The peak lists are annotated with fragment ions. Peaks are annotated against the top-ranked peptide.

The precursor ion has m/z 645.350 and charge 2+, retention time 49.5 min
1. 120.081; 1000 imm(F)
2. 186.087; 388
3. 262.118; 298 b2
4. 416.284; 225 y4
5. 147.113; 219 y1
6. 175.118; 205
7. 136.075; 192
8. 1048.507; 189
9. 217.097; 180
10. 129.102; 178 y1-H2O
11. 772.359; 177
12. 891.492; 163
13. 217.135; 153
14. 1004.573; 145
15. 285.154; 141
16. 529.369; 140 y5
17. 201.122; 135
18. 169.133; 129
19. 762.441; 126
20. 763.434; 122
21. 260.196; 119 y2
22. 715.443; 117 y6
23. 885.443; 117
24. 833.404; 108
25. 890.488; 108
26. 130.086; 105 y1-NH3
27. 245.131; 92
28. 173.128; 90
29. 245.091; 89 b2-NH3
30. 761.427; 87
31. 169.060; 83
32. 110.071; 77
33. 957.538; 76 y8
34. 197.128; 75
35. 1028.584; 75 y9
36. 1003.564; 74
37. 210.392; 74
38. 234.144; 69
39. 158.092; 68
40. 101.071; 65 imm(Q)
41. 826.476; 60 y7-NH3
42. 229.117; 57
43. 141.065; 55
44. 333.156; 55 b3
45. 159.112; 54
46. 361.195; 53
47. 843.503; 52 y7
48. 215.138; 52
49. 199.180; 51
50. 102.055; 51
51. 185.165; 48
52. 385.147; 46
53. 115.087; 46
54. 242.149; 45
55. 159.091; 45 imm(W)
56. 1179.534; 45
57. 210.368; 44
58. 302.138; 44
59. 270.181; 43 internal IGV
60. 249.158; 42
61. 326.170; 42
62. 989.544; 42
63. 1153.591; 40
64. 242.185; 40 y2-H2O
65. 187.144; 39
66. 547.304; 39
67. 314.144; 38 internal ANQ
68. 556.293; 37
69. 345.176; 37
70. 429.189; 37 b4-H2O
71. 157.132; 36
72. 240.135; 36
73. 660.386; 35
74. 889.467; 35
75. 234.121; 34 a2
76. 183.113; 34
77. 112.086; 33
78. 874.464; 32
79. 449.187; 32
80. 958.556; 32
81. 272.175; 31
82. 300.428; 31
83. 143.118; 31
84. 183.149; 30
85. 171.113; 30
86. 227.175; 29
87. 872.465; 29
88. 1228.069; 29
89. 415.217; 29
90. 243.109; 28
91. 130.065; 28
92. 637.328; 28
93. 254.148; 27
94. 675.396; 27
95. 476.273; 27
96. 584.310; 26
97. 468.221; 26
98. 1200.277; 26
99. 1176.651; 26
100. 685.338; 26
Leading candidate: FNANQWIGVIK
Match probability: 90%
Alternative assignments: none
Modifications: none; Chemical formula: C61H92N16O15; Explained intensity: 36%; Bond coverage: 8 of 10; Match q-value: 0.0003; Order not fixed by the main ion series: F1-N2, G8-V9

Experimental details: Proteolytic enzyme: trypsin. Which instrument? Q Exactive HF.